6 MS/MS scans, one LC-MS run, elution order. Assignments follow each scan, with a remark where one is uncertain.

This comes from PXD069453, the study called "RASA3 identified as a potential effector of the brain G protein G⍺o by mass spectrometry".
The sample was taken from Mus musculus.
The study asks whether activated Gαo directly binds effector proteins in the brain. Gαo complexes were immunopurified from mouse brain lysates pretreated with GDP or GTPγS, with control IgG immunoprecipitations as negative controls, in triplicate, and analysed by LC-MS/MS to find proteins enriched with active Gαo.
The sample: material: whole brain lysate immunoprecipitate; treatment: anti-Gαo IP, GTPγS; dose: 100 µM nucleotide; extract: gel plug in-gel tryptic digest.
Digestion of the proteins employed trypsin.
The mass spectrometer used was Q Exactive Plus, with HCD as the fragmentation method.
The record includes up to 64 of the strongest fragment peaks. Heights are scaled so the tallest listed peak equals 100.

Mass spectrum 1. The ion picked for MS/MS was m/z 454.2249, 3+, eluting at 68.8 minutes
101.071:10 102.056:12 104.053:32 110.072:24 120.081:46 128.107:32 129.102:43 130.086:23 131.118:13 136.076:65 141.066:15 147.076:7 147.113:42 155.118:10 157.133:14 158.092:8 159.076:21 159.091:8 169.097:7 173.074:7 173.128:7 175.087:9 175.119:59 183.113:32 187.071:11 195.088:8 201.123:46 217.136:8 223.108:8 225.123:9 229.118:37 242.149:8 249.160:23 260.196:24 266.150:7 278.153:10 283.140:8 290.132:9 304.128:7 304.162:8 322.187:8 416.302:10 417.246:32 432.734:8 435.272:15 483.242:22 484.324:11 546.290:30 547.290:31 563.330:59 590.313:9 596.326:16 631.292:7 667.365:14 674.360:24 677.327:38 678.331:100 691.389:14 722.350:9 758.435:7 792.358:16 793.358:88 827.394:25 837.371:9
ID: [Delta:H(2)C(2)]-NVPRSSM[Oxidation]DKER
Confidence: 30%
Not ruled out: [Delta:H(2)C(2)]-NVP[Oxidation]RSSMDKER (prob. 5%)
The fragments leave the site open.
Measured neutral mass: 1359.653 Da
Peak labels, taking the likeliest candidate:
imm. E 102.056
imm. M 104.053
b(1) 141.066
y(1)-17 158.092
y(1) 175.119
b(2)-17 223.108
y(2) 304.162

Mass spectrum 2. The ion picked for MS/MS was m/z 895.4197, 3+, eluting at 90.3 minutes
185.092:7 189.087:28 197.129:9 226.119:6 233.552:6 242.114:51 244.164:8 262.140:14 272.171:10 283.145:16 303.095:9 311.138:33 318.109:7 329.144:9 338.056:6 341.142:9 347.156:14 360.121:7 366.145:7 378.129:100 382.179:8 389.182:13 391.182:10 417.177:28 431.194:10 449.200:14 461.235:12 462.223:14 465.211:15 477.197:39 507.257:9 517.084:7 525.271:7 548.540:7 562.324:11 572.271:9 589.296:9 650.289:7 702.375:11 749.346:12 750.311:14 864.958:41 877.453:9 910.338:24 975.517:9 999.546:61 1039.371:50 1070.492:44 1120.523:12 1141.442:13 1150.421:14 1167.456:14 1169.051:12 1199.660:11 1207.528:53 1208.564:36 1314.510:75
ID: STASPVPC[Carbamidomethyl]EEQC[Carbamidomethyl]HSLPTVLQGQEK isolated at M+2
Confidence: 70%
Not ruled out: STASPVPC[Carbamidomethyl]EEQ[Deamidated]C[Carbamidomethyl]HSLPTVLQGQEK isolated at M+1 (prob. 20%)
Deamidation and a 13C precursor both add about 1 Da.
Source protein: Junction-mediating and -regulatory protein (Jmy, Q9QXM1)
Residues: 701-724
Measured neutral mass: 2683.237 Da (M+2 peak)
Peak labels, taking the likeliest candidate:
b(2) 189.087
b(3)-18 242.114
b(4)-18 329.144
b(4) 347.156
y(4) 461.235
b(6)-18 525.271
y(5)-17 572.271
y(5) 589.296
y(6) 702.375
y(9) 999.546
y(18)^2+ 1070.492
y(11) 1199.660

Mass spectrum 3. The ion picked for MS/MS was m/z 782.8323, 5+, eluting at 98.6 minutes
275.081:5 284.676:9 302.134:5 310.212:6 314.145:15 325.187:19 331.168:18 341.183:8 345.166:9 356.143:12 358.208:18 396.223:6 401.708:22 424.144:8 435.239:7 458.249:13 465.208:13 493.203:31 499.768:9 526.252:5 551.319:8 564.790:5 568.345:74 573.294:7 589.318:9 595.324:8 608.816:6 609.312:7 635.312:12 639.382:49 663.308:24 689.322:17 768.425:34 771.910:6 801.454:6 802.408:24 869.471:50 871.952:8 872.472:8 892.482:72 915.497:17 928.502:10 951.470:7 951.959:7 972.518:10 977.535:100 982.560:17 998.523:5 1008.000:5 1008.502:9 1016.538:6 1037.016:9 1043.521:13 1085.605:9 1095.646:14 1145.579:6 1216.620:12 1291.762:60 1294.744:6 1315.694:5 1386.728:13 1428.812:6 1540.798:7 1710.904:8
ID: QLSLGSKAALAAATVFLSM[Oxidation]ILSRSFLAETLELQAWR isolated at M+1
Confidence: 60%
Measured neutral mass: 3909.125 Da (M+1 peak)
Peak labels:
y(6)^2+ 401.708
y(7)^2+ 458.249
y(8)-18^2+ 499.768
y(9)^2+ 573.294
y(10)^2+ 608.816
y(10)^2+ M+1 609.312
y(6) 802.408
y(7) 915.497
y(8)-18 998.523
y(8) 1016.538
y(9) 1145.579
y(10) 1216.620

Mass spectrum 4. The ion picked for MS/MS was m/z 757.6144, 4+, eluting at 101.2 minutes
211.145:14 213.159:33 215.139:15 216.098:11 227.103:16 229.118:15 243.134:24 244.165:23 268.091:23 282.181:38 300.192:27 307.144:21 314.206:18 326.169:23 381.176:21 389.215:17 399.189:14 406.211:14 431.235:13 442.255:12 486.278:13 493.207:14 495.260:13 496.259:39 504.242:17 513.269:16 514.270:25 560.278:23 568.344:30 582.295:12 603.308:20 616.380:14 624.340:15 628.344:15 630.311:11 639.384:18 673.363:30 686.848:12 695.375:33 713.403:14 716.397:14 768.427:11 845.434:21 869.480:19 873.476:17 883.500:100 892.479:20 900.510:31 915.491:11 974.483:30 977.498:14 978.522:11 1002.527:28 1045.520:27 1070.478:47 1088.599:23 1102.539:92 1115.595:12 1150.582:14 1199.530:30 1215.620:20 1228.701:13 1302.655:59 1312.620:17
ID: LPPSTQAPSVN[Deamidated]GVC[Carbamidomethyl]TDTDSSQPLLEQQR isolated at M+1
Confidence: 90%
Source protein: Spectrin beta chain (Sptbn2, Q68FG2)
Residues: 2130-2157
Measured neutral mass: 3026.428 Da (M+1 peak)
Peak labels:
b(2) 211.145
y(3) 431.235
y(7)^2+ 442.255
y(4) 560.278
b(6) 624.340
y(5) 673.363
b(7) 695.375
y(6)-18 768.427
y(7) 883.500
b(10) 978.522
b(12) 1150.582

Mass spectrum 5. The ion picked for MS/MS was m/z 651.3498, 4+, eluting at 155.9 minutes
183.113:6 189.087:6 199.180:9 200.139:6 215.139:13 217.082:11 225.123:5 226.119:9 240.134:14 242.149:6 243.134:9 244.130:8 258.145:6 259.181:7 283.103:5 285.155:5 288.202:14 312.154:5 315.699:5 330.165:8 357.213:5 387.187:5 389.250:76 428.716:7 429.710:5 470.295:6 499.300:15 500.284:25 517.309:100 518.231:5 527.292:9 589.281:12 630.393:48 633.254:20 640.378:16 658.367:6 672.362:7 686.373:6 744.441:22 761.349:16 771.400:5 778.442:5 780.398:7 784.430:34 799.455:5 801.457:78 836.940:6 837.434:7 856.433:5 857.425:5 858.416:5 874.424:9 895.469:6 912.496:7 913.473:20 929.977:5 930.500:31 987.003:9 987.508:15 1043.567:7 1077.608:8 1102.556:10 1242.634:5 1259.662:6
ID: unknown
Measured neutral mass: 2601.370 Da

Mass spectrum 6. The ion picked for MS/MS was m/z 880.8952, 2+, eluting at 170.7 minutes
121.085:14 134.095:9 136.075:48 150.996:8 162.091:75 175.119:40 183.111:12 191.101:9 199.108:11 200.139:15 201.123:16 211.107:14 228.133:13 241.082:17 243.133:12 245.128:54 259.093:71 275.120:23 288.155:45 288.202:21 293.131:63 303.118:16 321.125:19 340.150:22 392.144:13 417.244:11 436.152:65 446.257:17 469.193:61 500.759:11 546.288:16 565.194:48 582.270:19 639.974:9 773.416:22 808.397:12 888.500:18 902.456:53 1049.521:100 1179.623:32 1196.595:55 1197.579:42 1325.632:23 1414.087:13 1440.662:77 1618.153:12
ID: [Delta:H(2)C(2)]-FM[Oxidation]DEFFEQVEEIR
Confidence: 90%
Error: -0.3 ppm
Measured neutral mass: 1759.776 Da
Peak labels:
y(1) 175.119
internal-QV-28 200.139
internal-QV 228.133
internal-EE-18 241.082
internal-EI 243.133
internal-EE 259.093
y(2) 288.202
a(2) 293.131
b(2)-18 303.118
b(2) 321.125
internal-DEF 392.144
y(3) 417.244
b(3) 436.152
y(4) 546.288
b(4) 565.194
y(6) 773.416
y(7) 902.456
y(8) 1049.521
y(9) 1196.595
y(10) 1325.632
y(11) 1440.662